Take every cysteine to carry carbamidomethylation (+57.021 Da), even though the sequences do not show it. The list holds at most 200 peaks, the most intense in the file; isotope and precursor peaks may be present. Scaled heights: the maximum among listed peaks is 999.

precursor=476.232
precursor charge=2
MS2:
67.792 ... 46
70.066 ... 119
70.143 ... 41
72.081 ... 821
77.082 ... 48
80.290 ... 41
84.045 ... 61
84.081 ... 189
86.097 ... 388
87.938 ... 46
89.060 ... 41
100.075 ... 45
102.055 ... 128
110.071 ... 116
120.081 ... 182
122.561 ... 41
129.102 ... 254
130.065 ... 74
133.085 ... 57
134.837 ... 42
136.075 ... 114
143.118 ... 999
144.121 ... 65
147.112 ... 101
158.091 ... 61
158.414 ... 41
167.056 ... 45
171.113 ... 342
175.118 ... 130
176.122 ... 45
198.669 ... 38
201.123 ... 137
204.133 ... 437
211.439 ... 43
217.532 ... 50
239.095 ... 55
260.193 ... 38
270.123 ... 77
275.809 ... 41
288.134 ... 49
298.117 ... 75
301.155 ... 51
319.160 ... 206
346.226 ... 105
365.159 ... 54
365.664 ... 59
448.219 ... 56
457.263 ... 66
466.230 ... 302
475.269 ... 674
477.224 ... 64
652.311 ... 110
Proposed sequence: AVEWFDGK - high, 99%
Modified residues: none; Monoisotopic mass: 950.4498 Da; Explained intensity: 57%; Peptide ends: one end was not made by the enzyme; Residues the ladder does not order: A1-V2
Assignments: immonium V = 72.081, immonium E-H2O = 84.045, immonium K-NH3 = 84.081, immonium E = 102.055, immonium F = 120.081, y1-H2O+ = 129.102, a2+ = 143.118, a2+ 13C = 144.121, y1+ = 147.112, b2+ = 171.113, y2+ = 204.133, y3-H2O+ = 301.155, y3+ = 319.160, y4-H2O+ = 448.219, y4+ = 466.230, y5+ = 652.311

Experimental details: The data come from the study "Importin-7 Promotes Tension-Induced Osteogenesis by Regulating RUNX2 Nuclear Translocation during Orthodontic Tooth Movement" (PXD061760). The sample is from Rattus norvegicus. Sample details: material: bone marrow mesenchymal stem cells (lysate); pull-down: anti-IPO7 antibody; extract: immunoprecipitate. The digest was prepared with trypsin. Instrument for these spectra: Q Exactive. Peaks come from MaxQuant's processed lists, in which most multiply charged fragments are given as 1+.